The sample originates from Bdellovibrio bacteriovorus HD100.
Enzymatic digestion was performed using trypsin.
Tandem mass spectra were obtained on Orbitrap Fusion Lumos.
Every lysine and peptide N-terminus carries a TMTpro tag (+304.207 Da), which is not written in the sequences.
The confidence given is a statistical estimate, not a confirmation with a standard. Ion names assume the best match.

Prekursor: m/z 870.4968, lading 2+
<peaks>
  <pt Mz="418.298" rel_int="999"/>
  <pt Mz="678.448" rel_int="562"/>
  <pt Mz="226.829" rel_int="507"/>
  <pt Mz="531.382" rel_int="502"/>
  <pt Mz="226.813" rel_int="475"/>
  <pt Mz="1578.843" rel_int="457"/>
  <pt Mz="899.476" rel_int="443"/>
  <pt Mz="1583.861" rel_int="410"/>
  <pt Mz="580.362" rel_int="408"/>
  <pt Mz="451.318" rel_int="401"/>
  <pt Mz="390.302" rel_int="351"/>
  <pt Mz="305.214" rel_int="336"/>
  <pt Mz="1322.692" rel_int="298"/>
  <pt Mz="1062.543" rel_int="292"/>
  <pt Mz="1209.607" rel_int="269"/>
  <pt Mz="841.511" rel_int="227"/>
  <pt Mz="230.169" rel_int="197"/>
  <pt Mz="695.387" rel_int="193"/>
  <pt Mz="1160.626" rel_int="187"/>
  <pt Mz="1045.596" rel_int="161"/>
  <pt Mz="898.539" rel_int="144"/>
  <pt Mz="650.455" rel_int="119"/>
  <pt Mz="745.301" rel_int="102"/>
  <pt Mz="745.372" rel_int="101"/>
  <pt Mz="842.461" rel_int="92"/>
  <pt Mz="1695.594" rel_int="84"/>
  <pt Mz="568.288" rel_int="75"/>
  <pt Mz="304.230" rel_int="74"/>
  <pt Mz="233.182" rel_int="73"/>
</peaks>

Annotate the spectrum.
418.298 -> b1 | 678.448 -> b3 | 531.382 -> b2 | 899.476 -> y5 | 580.362 -> y2 | 451.318 -> y1 | 390.302 -> a1 | 305.214 -> intact tag | 1322.692 -> y8 | 1062.543 -> y6 | 1209.607 -> y7 | 841.511 -> b4 | 695.387 -> y3 | 1160.626 -> b7 | 1045.596 -> b6 | 898.539 -> b5 | 650.455 -> a3 | 842.461 -> y4

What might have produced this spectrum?
ILFYGFDEK (high, 99%)

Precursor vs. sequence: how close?
Calculation gives m/z 870.4968, hence an error of 0.0 ppm.

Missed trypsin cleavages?
Count: 0.

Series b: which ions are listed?
b1, b2, b3, b4, b5, b6 and b7.